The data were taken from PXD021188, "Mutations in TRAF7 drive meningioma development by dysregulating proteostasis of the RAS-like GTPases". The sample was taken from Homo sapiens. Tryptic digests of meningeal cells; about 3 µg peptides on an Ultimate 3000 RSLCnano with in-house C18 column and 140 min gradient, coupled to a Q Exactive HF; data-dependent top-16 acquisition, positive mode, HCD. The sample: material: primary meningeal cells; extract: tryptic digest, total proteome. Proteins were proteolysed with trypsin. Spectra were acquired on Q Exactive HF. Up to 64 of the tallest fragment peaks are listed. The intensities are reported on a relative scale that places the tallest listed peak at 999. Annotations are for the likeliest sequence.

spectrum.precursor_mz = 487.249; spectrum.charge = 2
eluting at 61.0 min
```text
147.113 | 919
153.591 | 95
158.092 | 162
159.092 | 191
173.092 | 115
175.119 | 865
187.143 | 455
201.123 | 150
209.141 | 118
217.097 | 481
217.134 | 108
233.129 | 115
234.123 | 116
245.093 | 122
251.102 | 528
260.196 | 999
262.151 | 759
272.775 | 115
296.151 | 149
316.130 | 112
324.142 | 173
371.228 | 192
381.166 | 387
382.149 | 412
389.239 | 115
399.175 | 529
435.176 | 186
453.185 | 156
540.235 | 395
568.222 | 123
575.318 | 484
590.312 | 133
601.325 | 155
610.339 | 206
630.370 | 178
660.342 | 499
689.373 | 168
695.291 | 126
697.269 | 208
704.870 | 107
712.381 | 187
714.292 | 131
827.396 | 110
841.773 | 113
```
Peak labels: y1 +K at 147.113, y2 +L at 260.196, y3 +E at 389.239, y4 +W at 575.318, y5 +H at 712.381, b3 +FNH at 399.175, b5 +WE at 714.292, b6 +L at 827.396, y3-H2O at 371.228, b2-NH3 at 245.093, b3-H2O at 381.166, b3-NH3 at 382.149, b4-NH3 at 568.222, b5-NH3 at 697.269, a2 at 234.123, HW-CO internal at 296.151, WE internal at 316.130, HW internal at 324.142, HWE-H2O internal at 435.176, HWE internal at 453.185, imm. W at 159.092
Assignment: FNHWELK 0.99
Modifications: none | Chemical formula: C47H64N12O11 | Monoisotopic mass: 972.4818 Da | Explained intensity: 49% | Backbone bonds with an ion: 5 of 6 | Precursor neutral mass: 972.483 Da